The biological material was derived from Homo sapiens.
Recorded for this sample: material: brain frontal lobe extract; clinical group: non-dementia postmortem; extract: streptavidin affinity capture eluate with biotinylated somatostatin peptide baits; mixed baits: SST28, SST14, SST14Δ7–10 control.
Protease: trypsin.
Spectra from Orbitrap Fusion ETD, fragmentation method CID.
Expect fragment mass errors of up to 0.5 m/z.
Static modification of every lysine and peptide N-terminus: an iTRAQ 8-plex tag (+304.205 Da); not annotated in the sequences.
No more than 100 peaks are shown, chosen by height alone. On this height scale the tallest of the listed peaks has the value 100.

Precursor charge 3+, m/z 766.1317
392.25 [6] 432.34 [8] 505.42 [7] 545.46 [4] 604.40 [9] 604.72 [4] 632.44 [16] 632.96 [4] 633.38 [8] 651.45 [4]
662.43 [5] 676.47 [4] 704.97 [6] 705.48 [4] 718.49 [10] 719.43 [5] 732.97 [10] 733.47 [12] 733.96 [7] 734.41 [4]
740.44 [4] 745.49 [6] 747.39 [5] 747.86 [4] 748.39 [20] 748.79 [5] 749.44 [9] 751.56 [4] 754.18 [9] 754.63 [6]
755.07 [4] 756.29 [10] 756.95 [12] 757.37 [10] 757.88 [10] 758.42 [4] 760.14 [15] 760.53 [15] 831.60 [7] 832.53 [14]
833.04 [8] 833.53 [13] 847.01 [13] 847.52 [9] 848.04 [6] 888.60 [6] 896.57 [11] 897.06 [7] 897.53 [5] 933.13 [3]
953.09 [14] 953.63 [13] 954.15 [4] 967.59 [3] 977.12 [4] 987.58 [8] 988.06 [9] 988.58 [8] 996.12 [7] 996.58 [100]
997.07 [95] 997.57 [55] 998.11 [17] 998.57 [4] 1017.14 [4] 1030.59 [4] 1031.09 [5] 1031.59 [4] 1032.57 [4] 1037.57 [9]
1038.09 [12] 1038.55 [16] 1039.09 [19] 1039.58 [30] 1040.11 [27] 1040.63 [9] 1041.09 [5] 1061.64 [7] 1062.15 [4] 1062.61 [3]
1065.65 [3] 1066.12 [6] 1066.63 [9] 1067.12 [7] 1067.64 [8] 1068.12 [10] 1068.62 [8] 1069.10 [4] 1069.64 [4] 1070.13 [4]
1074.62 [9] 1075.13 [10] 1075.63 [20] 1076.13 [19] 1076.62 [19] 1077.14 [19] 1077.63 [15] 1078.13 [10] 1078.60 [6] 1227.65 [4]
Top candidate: SLVNLGGSKSISISVAR - firm
PTMs: only the fixed ones; Molecular formula: C86[13C]14H178N28[15N]2O30; Calculated mass: 2295.3736 Da; Matched intensity: 17%; Species: Homo sapiens; Observed mass: 2295.373 Da
Explained peaks: 432.34 = y4, 545.46 = y5, 632.44 = y6, 745.49 = y7, 832.53 = y8, 632.96 = y9++, 676.47 = y10++, 704.97 = y11++, 847.01 = y14++, 896.57 = y15++, 953.09 = y16++, 392.25 = b1, 505.42 = b2, 604.40 = b3, 718.49 = b4, 831.60 = b5, 888.60 = b6, 732.97 = b9++, 833.04 = b11++, 1061.64 = b16++, 760.53 = precursor-H2O+++, 719.43 = b4 13C